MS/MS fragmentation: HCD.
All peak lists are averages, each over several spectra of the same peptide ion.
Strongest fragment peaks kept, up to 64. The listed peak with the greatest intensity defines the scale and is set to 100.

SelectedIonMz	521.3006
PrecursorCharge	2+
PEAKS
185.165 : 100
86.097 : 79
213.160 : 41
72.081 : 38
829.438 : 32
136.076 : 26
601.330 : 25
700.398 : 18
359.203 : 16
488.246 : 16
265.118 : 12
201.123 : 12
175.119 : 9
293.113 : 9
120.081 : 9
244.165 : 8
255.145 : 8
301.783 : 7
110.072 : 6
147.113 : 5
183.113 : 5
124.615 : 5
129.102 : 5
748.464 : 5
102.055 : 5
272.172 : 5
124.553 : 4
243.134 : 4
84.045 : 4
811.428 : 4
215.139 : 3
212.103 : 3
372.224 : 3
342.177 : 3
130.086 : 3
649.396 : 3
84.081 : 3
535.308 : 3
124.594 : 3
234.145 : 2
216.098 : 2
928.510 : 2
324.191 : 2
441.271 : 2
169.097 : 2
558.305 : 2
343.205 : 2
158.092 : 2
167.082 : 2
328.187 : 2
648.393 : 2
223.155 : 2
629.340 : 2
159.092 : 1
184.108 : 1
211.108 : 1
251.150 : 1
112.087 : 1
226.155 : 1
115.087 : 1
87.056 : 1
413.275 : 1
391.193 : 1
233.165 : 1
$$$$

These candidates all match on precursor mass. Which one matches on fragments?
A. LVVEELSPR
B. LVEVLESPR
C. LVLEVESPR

The answer is B.

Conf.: secure, 99%
Fragment ions: 72.081: immonium V; 84.045: immonium E-H2O; 86.097: immonium L/I; 102.055: immonium E; 112.087: immonium R-NH3; 158.092: y1-NH3; 175.119: y1; 185.165: a2; 213.160: b2; 215.139: int LE-CO; 243.134: int LE; 255.145: y2-NH3; 272.172: y2; 324.191: b3-H2O; 328.187: int VEV; 342.177: y3-NH3; 359.203: y3; 413.275: a4; 441.271: b4; 488.246: y4; 601.330: y5; 700.398: y6; 811.428: y7-H2O; 829.438: y7; 928.510: y8